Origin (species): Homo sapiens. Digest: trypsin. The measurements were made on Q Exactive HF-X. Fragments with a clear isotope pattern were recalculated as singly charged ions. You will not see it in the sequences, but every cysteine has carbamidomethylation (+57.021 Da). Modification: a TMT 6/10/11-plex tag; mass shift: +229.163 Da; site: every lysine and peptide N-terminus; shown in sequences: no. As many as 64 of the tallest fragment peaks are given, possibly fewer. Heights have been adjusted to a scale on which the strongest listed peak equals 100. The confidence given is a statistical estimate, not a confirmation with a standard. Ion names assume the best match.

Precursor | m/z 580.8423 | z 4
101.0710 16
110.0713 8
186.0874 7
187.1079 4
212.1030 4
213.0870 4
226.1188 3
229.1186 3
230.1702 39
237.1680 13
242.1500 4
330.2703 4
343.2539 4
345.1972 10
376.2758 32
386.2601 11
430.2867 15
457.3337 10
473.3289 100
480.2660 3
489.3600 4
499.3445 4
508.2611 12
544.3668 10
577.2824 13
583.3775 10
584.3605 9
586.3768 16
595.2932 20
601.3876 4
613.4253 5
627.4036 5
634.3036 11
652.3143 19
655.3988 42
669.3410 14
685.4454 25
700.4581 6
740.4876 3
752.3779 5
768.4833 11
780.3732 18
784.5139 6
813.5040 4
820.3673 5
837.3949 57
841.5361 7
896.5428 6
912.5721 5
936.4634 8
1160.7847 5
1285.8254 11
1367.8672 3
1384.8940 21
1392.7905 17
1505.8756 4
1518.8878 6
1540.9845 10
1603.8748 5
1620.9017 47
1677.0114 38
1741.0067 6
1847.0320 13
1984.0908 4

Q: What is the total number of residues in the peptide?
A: 15 residues.

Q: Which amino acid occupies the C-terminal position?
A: Lysine (K)

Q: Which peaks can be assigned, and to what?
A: 376.28 is y1 | 473.33 is y2 | 237.17 is y2^2 | 601.39 is y3 | 700.46 is y4 | 1285.83 is y7 | 1384.89 is y8 | 1540.98 is y10 | 345.20 is b1 | 508.26 is b2 | 595.29 is b3 | 652.31 is b4 | 780.37 is b5 | 837.39 is b6 | 936.46 is b7 | 1392.79 is b9 | 1505.88 is b10 | 1620.90 is b11 | 583.38 is y3-18 | 584.36 is y3-17 | 1367.87 is y8-17 | 577.28 is b3-18 | 634.30 is b4-18 | 820.37 is b6-17 | 1603.87 is b11-17 | 480.27 is a2 | 752.38 is a5 | 186.09 is internal GQ | 226.12 is internal QP | 229.12 is internal LD | 457.33 is internal VK | 586.38 is internal KLD | 613.43 is internal GVVK | 685.45 is internal VKLD | 101.07 is Q immonium | 230.17 is whole tag

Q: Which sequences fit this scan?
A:
1. DYSGQGVVKLDVQPK (0.99)

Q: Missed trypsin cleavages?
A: Missed cleavages: 1; C-terminal to K9.

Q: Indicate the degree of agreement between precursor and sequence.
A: Referenced to the computed m/z of 580.8424, the error is -0.3 ppm.